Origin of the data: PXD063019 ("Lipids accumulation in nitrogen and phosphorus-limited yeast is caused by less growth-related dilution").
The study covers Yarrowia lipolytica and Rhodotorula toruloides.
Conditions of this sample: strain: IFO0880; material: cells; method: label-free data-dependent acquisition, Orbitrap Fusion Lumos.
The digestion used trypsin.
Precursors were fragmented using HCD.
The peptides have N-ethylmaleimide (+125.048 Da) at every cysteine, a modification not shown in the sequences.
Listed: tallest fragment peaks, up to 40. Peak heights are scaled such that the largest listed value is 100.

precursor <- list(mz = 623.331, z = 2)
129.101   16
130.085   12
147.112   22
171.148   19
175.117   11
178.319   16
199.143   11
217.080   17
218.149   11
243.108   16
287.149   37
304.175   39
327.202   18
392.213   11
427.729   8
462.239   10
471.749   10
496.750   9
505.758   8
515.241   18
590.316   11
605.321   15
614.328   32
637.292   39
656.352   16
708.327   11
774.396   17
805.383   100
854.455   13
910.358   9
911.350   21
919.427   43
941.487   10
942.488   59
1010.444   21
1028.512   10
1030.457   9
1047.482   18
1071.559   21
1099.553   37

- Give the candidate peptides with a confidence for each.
  FRPAPSPTSSAK
Probability correct: 0.99

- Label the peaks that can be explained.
  129.101: y1-H2O; 130.085: y1-NH3; 147.112: y1; 218.149: y2; 287.149: b2-NH3; 304.175: b2; 392.213: y4; 427.729: b8 2+; 462.239: b9-H2O 2+; 471.749: y10 2+; 505.758: b10-H2O 2+; 590.316: y6; 614.328: precursor-H2O 2+; 656.352: b6; 774.396: y8; 854.455: b8; 941.487: b9; 942.488: y10; 1028.512: b10; 1071.559: a11; 1099.553: b11

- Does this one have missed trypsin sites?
  There are none.